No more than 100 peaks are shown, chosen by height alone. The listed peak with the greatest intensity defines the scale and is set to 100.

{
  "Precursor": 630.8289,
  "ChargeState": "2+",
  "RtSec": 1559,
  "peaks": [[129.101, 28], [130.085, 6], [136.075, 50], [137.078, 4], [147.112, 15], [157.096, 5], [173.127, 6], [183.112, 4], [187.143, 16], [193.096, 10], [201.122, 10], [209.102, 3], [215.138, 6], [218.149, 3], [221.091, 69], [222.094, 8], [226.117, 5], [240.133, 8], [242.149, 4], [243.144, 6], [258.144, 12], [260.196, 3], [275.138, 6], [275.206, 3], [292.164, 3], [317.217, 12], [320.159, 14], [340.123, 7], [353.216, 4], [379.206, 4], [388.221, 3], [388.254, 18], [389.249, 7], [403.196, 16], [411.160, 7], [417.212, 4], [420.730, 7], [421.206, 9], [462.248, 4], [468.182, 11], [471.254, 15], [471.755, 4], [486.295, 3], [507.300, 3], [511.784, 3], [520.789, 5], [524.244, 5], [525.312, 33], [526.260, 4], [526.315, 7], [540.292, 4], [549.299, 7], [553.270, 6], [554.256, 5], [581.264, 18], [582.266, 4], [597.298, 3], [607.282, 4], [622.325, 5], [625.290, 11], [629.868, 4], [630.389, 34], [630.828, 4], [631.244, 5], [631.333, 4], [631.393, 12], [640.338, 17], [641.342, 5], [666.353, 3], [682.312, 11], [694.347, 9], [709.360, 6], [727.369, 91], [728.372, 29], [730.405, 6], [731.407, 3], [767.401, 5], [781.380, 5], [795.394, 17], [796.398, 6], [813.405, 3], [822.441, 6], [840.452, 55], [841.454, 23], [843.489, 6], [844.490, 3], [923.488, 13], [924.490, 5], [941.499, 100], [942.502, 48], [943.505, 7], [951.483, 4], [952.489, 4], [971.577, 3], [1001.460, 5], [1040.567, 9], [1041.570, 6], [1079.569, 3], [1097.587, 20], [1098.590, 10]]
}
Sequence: YGVTLSDHAGIK [0.99]
Theoretical neutral mass: 1259.6510 Da
Mass error: -6.1 ppm
Cleavages seen: 11 of 11
Residues whose order the peaks leave open: none
Peak assignments:
- 941.499: y9
- 727.369: y7
- 221.091: b2
- 840.452: y8
- 136.075: immonium Y
- 942.502: y9 13C
- 525.312: y5
- 728.372: y7 13C
- 129.101: y1-H2O
- 841.454: y8 13C
- 1097.587: y11
- 388.254: y4
- 640.338: y6
- 187.143: int. TL-CO
- 403.196: b4-H2O
- 147.112: y1
- 471.254: y9++
- 320.159: b3
- 923.488: y9-H2O
- 258.144: int. GVT
- 317.217: y3
- 201.122: int. VT
- 1098.590: y11 13C
- 193.096: a2
- 421.206: b4
- 1040.567: y10
- 240.133: int. GVT-H2O
- 222.094: b2 13C
- 526.315: y5 13C
- 411.160: int. SDHA
- 420.730: y8++
- 340.123: int. SDH
- 943.505: y9 13C2
- 549.299: y11++
- 709.360: y7-H2O
- 822.441: y8-H2O
- 130.085: y1-NH3
- 215.138: int. TL
- 1041.570: y10 13C
- 173.127: int. VT-CO
- 641.342: y6 13C
- 520.789: y10++
- 924.490: y9-H2O 13C
- 1001.460: b10
- 157.096: int. GV
- 540.292: y11-H2O++
- 631.333: p++ 13C
- 471.755: y9++ 13C
- 242.149: int. AGI
- 137.078: immonium Y 13C
- 630.828: p++
- 379.206: int. HAGI
- 183.112: int. VT-H2O
- 462.248: y9-H2O++
- 511.784: y10-H2O++
- 292.164: a3
- 1079.569: y11-H2O
- 260.196: y2
- 209.102: int. HA

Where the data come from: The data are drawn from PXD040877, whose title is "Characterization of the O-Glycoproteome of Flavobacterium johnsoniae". The analysed material came from Flavobacterium johnsoniae UW101. Enzyme: trypsin. Data acquired on Orbitrap Fusion Lumos.